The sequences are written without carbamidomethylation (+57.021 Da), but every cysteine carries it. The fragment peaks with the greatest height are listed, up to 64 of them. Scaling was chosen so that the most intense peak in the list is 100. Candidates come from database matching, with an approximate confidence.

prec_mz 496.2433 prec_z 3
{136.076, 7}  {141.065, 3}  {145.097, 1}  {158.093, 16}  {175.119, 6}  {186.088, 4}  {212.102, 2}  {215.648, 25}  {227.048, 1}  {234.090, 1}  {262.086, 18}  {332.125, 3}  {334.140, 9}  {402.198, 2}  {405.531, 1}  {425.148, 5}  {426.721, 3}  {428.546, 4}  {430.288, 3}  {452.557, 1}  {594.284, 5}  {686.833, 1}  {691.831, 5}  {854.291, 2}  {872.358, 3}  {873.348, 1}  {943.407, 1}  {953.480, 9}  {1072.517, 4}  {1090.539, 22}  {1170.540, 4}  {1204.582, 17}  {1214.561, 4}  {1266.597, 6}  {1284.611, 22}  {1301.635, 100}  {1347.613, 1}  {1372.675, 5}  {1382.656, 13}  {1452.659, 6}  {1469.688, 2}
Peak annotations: 175.119 (y1), 430.288 (y3), 215.648 (y3++), 426.721 (y7++), 953.480 (y8), 1090.539 (y9), 1204.582 (y10), 402.198 (y10+++), 1301.635 (y11), 1372.675 (y12), 686.833 (y12++), 186.088 (b2), 594.284 (y10-NH3++), 1284.611 (y11-NH3), 158.093 (a2), 212.102 (internal PN), 136.076 (imm Y)
Peptide call: NAPNHTSYGDVRR
Match confidence: 99%
Modified residues: none; Chemical formula: C61H95N23O21; Error: +0.5 ppm; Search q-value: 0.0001; Measured neutral mass: 1485.708 Da

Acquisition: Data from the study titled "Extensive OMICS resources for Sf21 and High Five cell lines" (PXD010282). The study covers Spodoptera frugiperda and Trichoplusia ni. Conditions of this sample: strain: High Five; material: cells; extract: tryptic peptides, high pH reversed-phase prefractionated; method: MaxQuant Andromeda peak list, HCD FTMS. The proteins had been digested by trypsin. Multiply charged fragments may be listed at their singly charged m/z, since the data were charge-deconvoluted.